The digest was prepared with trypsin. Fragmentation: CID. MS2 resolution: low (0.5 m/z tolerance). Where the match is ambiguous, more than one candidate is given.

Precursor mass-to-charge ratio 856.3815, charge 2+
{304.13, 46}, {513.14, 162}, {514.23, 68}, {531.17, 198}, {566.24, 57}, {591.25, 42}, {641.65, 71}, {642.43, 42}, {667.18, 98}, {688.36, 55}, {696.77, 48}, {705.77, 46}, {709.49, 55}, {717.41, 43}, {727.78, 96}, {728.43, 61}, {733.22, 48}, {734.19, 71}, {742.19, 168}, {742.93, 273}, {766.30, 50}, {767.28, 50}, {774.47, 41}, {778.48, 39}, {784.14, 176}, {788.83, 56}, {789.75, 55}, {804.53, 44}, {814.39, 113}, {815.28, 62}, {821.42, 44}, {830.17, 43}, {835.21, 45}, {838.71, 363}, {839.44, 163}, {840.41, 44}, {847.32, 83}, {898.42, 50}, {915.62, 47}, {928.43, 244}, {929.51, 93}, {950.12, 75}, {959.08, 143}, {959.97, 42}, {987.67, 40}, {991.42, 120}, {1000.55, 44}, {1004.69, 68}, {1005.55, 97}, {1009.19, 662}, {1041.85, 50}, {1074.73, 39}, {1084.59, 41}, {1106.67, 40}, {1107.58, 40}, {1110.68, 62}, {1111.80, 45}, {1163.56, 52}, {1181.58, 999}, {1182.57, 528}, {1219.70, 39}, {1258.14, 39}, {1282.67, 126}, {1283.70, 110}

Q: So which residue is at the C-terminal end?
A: Residue: arginine (R).

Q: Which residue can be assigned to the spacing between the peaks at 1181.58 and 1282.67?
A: Here the gap is 101.09, a match for threonine (T) with its residue mass of 101.05.

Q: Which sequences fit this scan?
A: DGEQTPGVNFTFDER
Conf.: 99%

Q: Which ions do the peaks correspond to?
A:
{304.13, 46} y2, {513.14, 162} b5-H2O, {514.23, 68} ?, {531.17, 198} b5, {566.24, 57} y4, {591.25, 42} y10²⁺, {641.65, 71} ?, {642.43, 42} ?, {667.18, 98} y5 or b7-H2O, {688.36, 55} ?, {696.77, 48} ?, {705.77, 46} ?, {709.49, 55} ?, {717.41, 43} ?, {727.78, 96} ?, {728.43, 61} ?, {733.22, 48} ?, {734.19, 71} ?, {742.19, 168} ?, {742.93, 273} ?, {766.30, 50} b8-H2O, {767.28, 50} b8-NH3, {774.47, 41} ?, {778.48, 39} ?, {784.14, 176} ?, {788.83, 56} ?, {789.75, 55} ?, {804.53, 44} ?, {814.39, 113} y6, {815.28, 62} y6 13C, {821.42, 44} ?, {830.17, 43} ?, {835.21, 45} ?, {838.71, 363} ?, {839.44, 163} ?, {840.41, 44} ?, {847.32, 83} precursor-H2O²⁺, {898.42, 50} b9, {915.62, 47} ?, {928.43, 244} y7, {929.51, 93} y7 13C, {950.12, 75} ?, {959.08, 143} ?, {959.97, 42} ?, {987.67, 40} ?, {991.42, 120} ?, {1000.55, 44} ?, {1004.69, 68} ?, {1005.55, 97} ?, {1009.19, 662} ?, {1041.85, 50} ?, {1074.73, 39} ?, {1084.59, 41} y9, {1106.67, 40} ?, {1107.58, 40} ?, {1110.68, 62} ?, {1111.80, 45} ?, {1163.56, 52} y10-H2O, {1181.58, 999} y10, {1182.57, 528} y10 13C, {1219.70, 39} ?, {1258.14, 39} ?, {1282.67, 126} y11, {1283.70, 110} y11 13C

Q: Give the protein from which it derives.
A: 2-isopropylmalate synthase (leuA, A6QIQ3), residues 14 to 28.

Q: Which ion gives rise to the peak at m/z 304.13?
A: The peak at m/z 304.13 belongs to y2, i.e. the last 2 residues (ER), charge 1+.

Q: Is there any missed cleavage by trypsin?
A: Zero.